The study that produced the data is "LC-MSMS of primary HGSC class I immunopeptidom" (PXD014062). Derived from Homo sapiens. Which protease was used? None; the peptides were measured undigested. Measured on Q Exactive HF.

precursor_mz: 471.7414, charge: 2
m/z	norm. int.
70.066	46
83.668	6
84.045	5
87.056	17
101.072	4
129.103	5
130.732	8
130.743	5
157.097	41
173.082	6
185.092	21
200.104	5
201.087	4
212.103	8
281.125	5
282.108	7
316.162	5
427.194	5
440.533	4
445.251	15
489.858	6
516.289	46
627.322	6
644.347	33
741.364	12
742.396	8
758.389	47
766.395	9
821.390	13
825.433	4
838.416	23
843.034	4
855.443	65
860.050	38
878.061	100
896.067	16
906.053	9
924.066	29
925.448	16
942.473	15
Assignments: imm P 70.07 | imm Q-NH3 84.05 | imm N 87.06 | imm Q 101.07 | a2 157.10 | b2 185.09 | y2-H2O 200.10 | y2-NH3 201.09 | int PN 212.10 | b3-H2O 281.13 | b3-NH3 282.11 | b4 427.19 | y4 445.25 | y5 516.29 | y6-NH3 627.32 | y6 644.35 | y7-NH3 741.36 | y7 758.39 | y8-NH3 838.42 | y8 855.44 | precursor 942.47
Putative peptide: SPNQARAQA [0.99]
Molecular formula: C37H63N15O14
Bond coverage: 5 of 8
Protein: Polypyrimidine tract-binding protein 1 (PTBP1, P26599)
Order not fixed by the main ion series: R6-A9